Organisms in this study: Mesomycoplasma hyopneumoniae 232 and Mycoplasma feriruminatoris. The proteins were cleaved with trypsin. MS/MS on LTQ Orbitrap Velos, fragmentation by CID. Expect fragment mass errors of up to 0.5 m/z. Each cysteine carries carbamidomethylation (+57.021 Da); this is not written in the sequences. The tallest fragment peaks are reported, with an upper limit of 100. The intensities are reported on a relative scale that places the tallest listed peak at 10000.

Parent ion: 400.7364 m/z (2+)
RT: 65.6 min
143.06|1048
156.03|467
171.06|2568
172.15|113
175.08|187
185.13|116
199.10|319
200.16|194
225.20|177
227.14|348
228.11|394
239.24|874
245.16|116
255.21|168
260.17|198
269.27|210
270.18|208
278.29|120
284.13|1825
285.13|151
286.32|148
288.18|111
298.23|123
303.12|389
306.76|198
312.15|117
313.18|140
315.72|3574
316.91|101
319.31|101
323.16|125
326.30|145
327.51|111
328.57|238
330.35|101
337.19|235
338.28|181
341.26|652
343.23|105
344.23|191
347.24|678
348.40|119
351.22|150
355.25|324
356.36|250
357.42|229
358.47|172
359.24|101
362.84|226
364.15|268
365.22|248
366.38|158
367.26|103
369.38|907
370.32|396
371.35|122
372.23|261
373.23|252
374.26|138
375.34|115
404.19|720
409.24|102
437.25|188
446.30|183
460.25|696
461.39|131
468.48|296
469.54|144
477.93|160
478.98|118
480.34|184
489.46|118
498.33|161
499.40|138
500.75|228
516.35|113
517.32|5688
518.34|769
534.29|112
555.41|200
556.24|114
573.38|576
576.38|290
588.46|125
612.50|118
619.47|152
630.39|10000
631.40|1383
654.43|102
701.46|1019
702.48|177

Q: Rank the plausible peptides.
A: VAIITFH, 0.99

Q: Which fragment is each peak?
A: a2 (143.06) | y1 (156.03) | b2 (171.06) | b3 (284.13) | y2 (303.12) | y5++ (315.72) | y3 (404.19) | y4 (517.32) | y4 13C (518.34) | y5 (630.39) | y5 13C (631.40) | y6 (701.46) | y6 13C (702.48)

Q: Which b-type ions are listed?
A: b2 and b3.

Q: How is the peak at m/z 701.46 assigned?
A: The ion at m/z 701.46 is y6, corresponding to the last 6 residues (AIITFH), charge 1+.